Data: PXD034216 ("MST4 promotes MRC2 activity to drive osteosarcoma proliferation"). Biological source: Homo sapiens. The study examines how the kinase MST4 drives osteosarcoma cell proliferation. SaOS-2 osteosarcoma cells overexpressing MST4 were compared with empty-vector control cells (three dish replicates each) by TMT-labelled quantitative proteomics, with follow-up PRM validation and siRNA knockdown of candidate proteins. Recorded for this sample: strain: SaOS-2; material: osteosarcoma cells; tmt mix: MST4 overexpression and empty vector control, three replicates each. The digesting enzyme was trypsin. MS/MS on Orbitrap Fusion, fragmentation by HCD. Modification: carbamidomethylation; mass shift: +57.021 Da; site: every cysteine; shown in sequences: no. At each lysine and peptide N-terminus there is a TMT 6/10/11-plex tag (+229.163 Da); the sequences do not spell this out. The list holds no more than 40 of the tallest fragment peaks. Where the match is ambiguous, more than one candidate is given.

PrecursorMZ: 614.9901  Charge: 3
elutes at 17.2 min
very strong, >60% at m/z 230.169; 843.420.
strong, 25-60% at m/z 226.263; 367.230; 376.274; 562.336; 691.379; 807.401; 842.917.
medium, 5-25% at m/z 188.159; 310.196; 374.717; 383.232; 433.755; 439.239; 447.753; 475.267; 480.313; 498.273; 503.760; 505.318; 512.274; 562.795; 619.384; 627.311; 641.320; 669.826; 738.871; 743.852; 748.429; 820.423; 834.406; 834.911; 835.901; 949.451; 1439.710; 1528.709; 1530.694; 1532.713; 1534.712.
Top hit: HLREEEEEGEK
ID confidence: very high, 99%
Elemental formula: C72[13C]8H129N19[15N]2O28
Precursor error: -2.2 ppm
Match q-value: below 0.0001
Protein's organism: Homo sapiens
Precursor neutral mass: 1841.948 Da
Residues the ladder does not order: R3-E4
Fragment annotation: 230.169 tag ion, 310.196 b3-NH3^2, 367.230 b1, 374.717 b4-NH3^2, 376.274 y1, 383.232 b4^2, 439.239 b5-NH3^2, 447.753 b5^2, 480.313 b2, 503.760 b6-NH3^2, 505.318 y2, 512.274 b6^2, 562.336 y3, 619.384 b3-NH3, 641.320 b8^2, 669.826 b9^2, 691.379 y4, 738.871 y10^2, 748.429 b4-NH3, 820.423 y5